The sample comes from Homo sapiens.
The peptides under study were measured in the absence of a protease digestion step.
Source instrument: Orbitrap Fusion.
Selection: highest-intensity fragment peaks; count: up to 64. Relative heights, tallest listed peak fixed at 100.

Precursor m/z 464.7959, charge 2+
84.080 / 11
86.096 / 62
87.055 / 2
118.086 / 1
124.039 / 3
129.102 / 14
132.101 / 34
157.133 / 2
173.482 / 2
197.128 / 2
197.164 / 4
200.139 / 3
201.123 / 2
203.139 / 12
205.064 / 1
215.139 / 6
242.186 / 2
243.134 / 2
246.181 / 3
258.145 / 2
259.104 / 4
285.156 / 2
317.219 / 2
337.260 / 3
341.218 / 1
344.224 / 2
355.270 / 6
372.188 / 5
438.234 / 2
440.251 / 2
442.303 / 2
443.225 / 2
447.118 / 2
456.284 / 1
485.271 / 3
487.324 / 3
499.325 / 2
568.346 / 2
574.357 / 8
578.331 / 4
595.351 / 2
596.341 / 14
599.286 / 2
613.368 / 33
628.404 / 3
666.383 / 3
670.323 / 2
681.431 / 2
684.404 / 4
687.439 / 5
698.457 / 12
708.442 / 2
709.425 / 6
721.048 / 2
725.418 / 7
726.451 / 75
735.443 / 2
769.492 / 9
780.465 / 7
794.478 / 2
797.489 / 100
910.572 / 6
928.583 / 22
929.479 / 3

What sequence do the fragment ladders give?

Precursor m/z = 464.7959, charge = 2+, neutral mass = 927.577 Da.

In the b series, reading runs from the N-terminus and begins at a proton (1.007):
b2 242.186: +241.179 = maybe K + L/I; order not shown
b3 355.270: +113.084 = L/I
b4 442.303: +87.033 = S
b5 499.325: +57.022 = G
b6 613.368: +114.043 = N
b7 726.451: +113.083 = L/I
b8 797.489: +71.038 = A
From the last b ion to the whole peptide (MH+ - H2O): 113.08 = L/I

Partial sequence: <241.179>LSGNLAL. L = Leu or Ile.

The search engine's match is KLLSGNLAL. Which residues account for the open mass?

- KL: calculated 241.179, observed 241.179
Calculated mass 927.575 Da; observed 927.577 Da.

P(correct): 99%
Peaks accounted for:
797.489  b8
726.451  b7
86.096  immonium L/I
132.101  y1
613.368  b6
928.583  precursor
596.341  b6-NH3
698.457  a7
203.139  y2
84.080  immonium K-NH3
769.492  a8
780.465  b8-NH3
355.270  b3
709.425  b7-NH3
372.188  internal LSGN
259.104  internal SGN
337.260  b3-H2O
258.145  internal LSG
708.442  b7-H2O
499.325  b5
595.351  b6-H2O
442.303  b4
87.055  immonium N
201.123  internal LS
242.186  b2
285.156  internal GNL
456.284  precursor-NH3++